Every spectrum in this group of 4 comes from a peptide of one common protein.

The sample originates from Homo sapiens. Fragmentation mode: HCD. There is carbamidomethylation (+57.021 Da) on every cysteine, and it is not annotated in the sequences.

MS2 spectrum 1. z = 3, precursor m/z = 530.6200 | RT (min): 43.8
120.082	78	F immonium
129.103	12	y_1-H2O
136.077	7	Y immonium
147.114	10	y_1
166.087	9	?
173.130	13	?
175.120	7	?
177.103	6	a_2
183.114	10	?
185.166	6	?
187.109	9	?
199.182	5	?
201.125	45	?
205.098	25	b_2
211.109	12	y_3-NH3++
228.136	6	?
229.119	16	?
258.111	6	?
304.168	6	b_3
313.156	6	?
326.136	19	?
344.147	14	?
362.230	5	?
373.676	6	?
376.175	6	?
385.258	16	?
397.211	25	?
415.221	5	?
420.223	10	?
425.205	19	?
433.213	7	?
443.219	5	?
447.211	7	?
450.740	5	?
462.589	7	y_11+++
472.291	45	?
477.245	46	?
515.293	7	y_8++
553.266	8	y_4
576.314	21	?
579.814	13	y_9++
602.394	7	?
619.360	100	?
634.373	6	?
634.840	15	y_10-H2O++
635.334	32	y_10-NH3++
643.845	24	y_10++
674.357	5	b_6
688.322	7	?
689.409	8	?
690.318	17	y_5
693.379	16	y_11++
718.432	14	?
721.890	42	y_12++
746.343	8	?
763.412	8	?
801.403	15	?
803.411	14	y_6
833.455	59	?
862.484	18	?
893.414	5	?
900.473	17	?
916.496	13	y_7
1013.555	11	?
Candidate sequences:
1. FGVQEIIIHDQYK	99%

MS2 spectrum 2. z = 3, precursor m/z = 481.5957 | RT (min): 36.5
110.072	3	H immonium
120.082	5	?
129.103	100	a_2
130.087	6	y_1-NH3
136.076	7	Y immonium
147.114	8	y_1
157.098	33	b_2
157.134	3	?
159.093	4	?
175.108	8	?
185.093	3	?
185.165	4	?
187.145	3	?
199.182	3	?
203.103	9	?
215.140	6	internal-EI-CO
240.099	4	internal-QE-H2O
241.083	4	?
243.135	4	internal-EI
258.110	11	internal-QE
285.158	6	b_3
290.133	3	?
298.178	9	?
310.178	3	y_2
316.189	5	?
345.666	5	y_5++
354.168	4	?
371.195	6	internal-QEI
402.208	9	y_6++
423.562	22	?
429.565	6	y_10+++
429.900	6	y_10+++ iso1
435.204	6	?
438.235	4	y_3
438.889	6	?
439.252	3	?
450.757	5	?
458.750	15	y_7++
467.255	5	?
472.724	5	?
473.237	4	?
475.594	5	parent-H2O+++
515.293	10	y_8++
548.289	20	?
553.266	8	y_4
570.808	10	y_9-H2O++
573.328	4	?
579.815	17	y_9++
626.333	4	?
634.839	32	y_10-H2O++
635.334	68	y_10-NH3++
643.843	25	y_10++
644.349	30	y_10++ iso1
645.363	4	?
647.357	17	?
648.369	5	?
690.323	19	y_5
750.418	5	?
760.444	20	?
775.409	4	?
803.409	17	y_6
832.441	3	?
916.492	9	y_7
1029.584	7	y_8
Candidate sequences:
1. GVQEIIIHDQYK	99%

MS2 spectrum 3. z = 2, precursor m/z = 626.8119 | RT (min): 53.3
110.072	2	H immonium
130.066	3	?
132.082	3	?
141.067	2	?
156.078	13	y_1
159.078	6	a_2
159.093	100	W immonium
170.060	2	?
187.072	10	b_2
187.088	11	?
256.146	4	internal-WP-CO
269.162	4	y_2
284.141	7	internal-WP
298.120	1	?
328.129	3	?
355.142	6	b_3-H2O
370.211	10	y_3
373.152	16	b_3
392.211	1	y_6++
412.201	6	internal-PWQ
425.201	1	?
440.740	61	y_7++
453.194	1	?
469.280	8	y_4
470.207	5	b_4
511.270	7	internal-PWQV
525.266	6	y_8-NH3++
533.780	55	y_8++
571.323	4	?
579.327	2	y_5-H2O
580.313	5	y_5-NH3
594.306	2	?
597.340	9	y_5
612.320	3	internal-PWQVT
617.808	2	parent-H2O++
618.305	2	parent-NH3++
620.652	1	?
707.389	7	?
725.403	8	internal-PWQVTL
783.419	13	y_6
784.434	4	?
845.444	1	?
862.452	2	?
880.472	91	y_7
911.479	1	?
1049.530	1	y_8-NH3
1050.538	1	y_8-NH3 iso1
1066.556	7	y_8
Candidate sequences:
1. GEWPWQVTLH	99%

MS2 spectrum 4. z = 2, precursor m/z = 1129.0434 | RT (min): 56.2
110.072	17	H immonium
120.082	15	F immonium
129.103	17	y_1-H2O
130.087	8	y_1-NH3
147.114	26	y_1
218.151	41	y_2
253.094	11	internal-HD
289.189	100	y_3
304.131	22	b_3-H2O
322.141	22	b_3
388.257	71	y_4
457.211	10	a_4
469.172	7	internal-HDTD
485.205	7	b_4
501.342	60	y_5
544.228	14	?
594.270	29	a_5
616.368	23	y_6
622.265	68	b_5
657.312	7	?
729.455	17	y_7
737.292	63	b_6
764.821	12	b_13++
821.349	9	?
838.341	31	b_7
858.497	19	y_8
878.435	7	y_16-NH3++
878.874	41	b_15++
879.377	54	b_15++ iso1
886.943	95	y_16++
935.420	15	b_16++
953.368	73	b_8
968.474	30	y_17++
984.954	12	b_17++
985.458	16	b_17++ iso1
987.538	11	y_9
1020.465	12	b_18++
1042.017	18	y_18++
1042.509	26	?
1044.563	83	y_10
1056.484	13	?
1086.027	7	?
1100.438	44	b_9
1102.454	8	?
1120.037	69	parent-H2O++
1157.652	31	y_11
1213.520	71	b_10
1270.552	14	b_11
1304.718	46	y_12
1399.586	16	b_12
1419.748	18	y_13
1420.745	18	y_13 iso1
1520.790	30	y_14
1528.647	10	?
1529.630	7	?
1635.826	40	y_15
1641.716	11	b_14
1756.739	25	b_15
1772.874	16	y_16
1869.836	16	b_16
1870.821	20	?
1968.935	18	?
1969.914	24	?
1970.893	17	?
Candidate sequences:
1. SSFYHDTDFLGEELDIVAAK	99%

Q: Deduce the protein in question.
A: Coagulation factor XI (F11, P03951).

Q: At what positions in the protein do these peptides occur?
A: SSFYHDTDFLGEELDIVAAK (293-312), GEWPWQVTLH (397-406), FGVQEIIIHDQYK (461-473), GVQEIIIHDQYK (462-473).

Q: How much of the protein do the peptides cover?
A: 7% (43 of 625 residues).